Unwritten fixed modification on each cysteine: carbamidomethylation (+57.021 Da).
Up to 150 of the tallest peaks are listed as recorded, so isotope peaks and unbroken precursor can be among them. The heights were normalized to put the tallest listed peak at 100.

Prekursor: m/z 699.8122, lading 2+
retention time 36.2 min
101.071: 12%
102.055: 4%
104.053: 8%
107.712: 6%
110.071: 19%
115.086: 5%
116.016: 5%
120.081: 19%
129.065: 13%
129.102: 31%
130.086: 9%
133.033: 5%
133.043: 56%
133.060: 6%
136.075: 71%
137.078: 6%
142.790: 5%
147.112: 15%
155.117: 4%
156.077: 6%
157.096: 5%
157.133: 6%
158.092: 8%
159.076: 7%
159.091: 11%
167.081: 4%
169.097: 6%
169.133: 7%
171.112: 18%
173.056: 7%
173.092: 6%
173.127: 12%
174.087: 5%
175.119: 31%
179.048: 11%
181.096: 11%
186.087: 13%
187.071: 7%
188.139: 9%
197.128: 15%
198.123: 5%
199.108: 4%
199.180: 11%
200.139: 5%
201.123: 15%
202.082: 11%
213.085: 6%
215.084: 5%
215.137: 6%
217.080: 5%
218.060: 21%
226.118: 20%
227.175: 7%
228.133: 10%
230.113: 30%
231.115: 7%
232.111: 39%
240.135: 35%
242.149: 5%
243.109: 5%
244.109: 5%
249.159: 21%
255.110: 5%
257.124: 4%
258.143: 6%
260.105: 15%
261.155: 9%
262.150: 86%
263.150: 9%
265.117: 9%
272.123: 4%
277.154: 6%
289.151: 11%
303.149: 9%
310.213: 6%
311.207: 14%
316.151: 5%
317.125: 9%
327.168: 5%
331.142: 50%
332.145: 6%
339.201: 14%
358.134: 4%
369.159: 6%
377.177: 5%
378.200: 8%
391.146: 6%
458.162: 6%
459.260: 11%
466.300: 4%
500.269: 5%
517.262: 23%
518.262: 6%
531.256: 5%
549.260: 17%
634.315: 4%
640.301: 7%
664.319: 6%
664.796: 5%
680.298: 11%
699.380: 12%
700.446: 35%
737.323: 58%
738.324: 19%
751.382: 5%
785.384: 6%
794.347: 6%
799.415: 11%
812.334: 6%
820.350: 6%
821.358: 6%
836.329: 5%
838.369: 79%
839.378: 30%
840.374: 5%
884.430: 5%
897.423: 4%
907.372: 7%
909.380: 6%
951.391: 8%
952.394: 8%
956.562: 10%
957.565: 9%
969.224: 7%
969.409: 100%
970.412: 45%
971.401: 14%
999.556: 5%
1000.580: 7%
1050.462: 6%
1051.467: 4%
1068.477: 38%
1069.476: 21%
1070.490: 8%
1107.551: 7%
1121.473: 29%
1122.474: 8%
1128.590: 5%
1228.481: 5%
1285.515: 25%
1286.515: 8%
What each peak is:
969.409 → y_9
262.150 → y_2
838.369 → y_8
737.323 → y_7
133.043 → Imm-C(cam)
331.142 → b_3
970.412 → y_9 13C
1068.477 → y_10
175.119 → y_1
839.378 → y_8 13C
1069.476 → y_10 13C
738.324 → y_7 13C
171.112 → b_2
549.260 → y_5
680.298 → y_6
317.125 → int GCV
303.149 → a_3
158.092 → y_1-NH3
104.053 → Imm-M
332.145 → b_3 13C
1050.462 → y_10-H2O
391.146 → int CVM
531.256 → y_5-H2O
377.177 → y_3
840.374 → y_8 13C2
1051.467 → y_10-H2O 13C
Candidates, best first: {"IGCVMTGMTADSR": "high, 99%"}
Modified residues: only the fixed ones; Chemical formula: C54H95N17O20S3; Calculated mass: 1397.6101 Da; Mass error: -0.2 ppm; Explained intensity: 39%; Protein match: Proteasome subunit alpha type-6 (PSMA6, P60900); Species: Homo sapiens

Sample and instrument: Organism(s): Homo sapiens. Experimental condition: material: saliva. Proteins were cut into peptides with trypsin. How were the spectra acquired? On Q Exactive, using HCD.